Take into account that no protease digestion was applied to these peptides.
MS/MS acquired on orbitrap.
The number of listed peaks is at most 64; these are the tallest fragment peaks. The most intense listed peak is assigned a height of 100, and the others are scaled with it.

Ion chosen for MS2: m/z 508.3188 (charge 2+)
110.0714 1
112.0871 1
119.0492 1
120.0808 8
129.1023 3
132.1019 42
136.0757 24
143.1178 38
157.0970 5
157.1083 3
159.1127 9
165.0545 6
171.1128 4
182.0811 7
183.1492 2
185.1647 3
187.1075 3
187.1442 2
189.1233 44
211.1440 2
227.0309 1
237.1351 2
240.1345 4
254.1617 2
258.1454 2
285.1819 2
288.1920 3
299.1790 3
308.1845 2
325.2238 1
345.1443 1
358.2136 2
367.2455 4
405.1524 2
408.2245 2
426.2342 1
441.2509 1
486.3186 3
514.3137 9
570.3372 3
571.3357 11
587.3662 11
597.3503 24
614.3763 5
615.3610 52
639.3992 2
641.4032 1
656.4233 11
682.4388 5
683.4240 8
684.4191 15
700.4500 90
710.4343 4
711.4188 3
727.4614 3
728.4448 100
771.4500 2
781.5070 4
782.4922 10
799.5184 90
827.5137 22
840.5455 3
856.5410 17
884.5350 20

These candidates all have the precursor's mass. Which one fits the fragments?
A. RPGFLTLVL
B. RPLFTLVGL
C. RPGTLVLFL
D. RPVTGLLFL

It's B: RPLFTLVGL.

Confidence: 0.99
What each peak is:
- y1, 132.1019
- y2, 189.1233
- y3, 288.1920
- b2, 254.1617
- b3, 367.2455
- b4, 514.3137
- b5, 615.3610
- b5^2, 308.1845
- b6, 728.4448
- b7, 827.5137
- b8, 884.5350
- y2-H2O, 171.1128
- b2-NH3, 237.1351
- b5-H2O, 597.3503
- b5-H2O^2, 299.1790
- b6-H2O, 710.4343
- b6-NH3, 711.4188
- a4, 486.3186
- a5, 587.3662
- a6, 700.4500
- a7, 799.5184
- a8, 856.5410
- int(VG-CO), 129.1023
- int(VG), 157.0970
- int(PL-CO), 183.1492
- int(PL), 211.1440
- int(PLF), 358.2136
- imm. R-NH3, 112.0871
- imm. F, 120.0808